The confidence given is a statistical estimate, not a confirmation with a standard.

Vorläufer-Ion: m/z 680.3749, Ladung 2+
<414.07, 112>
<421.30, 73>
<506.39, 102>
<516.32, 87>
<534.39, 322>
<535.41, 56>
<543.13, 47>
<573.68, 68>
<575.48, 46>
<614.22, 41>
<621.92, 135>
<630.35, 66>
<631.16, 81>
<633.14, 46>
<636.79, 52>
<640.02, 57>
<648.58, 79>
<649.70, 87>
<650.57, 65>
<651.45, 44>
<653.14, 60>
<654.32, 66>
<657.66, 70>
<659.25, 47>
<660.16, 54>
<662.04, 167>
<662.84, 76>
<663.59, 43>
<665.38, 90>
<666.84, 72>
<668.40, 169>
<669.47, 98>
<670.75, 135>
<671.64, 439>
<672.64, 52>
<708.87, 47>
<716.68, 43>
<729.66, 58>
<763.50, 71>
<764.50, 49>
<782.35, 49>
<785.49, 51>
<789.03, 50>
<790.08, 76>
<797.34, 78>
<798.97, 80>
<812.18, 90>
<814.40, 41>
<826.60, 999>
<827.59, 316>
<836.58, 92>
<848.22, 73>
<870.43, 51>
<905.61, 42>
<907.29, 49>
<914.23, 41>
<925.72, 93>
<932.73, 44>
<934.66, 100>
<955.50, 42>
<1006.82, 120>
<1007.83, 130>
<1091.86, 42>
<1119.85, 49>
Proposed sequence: ITGYVPPGGPFVR [high, 99%]
Calculated mass: 1358.7347 Da; Precursor mass error: +0.4 ppm; Observed mass: 1358.735 Da
Matched peaks:
m/z 421.30: y3
m/z 575.48: y5
m/z 826.60: y8
m/z 414.07: y8++
m/z 925.72: y9
m/z 534.39: b5
m/z 785.49: b8
m/z 516.32: b5-H2O
m/z 506.39: a5
m/z 671.64: precursor-H2O++
m/z 535.41: b5 iso1
m/z 827.59: y8 iso1

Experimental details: Sample: Selaginella moellendorffii. Conditions of this sample: run type: fraction series; material: green tissue; extract: native protein extract, size exclusion chromatography; fraction: SEC fraction 06. The protease here was trypsin. The instrument was Orbitrap Fusion Lumos. Fragment m/z values are accurate only to about 0.5.